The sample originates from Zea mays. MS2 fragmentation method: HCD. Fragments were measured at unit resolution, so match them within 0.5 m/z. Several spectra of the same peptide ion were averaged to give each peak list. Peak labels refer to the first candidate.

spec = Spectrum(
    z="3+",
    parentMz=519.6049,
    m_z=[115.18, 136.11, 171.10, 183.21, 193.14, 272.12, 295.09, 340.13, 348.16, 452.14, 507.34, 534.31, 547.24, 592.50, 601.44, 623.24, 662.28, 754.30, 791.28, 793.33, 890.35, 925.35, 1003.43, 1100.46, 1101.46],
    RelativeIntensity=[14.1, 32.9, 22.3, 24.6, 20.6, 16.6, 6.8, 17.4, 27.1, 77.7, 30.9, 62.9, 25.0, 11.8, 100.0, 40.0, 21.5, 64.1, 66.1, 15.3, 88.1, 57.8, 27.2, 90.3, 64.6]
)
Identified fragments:
136.11,imm. Y
452.14,y4
592.50,y11-H2O 2+
601.44,y11 2+
890.35,y8
1003.43,y9
1100.46,y10
1101.46,y10 13C
Proposed sequence: AGGGLTPLHMAVGYGR, probability 90%
PTMs: none | Molecular formula: C68H109N21O19S | Theoretical neutral mass: 1555.7929 Da | Explained intensity: 48% | Stretches of unproven order: A1-L5, H9-V12, G13-R16